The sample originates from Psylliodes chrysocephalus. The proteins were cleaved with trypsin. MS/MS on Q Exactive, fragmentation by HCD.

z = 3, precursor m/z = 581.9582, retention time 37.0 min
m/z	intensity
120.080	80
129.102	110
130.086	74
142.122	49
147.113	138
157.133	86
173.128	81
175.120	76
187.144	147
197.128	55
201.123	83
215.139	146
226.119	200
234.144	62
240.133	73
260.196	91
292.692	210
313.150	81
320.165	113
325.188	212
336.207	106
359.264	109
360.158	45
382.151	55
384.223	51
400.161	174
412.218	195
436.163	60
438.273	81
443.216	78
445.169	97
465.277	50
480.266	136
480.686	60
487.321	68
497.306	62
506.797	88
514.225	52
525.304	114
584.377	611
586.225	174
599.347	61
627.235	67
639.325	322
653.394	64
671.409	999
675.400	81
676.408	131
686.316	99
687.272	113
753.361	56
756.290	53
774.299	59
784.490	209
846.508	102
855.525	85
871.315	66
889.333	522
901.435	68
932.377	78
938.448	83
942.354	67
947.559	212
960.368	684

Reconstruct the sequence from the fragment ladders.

Precursor record: m/z 581.9582 | charge 3+ | neutral mass 1742.853 Da.

y series, reading in from the C-terminus, initial value water plus a proton (19.018):
y1 147.113: +128.095 = K
y2 260.196: +113.083 = L/I
y3 359.264: +99.068 = V
y4 487.321: +128.057 = Q
y5 584.377: +97.056 = P
y6 671.409: +87.032 = S
y7 784.490: +113.081 = L/I
y8 855.525: +71.035 = A
MH+ - last y ion: 888.34 = a gap (residues unknown)

The b series is read from the N-terminus and starts from a proton (1.007):
b? 400.161: +399.154 = a gap (residues unknown)
b? 586.225: +186.064 = a gap consistent with W, or A + D, or E + G
b? 687.272: +101.047 = T
b? 774.299: +87.027 = S
b? 889.333: +115.034 = D
b? 960.368: +71.035 = A

From these steps alone: [gap 399.154][gap 186.064]TSDALSPQVLK. Any L could be I.

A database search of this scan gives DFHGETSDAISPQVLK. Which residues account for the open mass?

The gap of 399.154 is DFH, calculated 399.154.
The gap of 186.064 is GE, calculated 186.064.
The peptide's calculated mass is 1742.848 Da.

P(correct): 99%
Peak assignments:
147.11 y1
260.20 y2
359.26 y3
487.32 y4
584.38 y5
292.69 y5^2
671.41 y6
336.21 y6^2
784.49 y7
855.53 y8
400.16 b3
586.23 b5
687.27 b6
774.30 b7
889.33 b8
445.17 b8^2
960.37 b9
480.69 b9^2
129.10 y1-18
130.09 y1-17
653.39 y6-18
382.15 b3-18
756.29 b7-18
871.32 b8-18
436.16 b8-18^2
942.35 b9-18
932.38 a9
173.13 internal IS-28
201.12 internal IS
226.12 internal PQ
313.15 internal SPQ
325.19 internal PQV
412.22 internal SPQV
438.27 internal PQVL
120.08 immonium F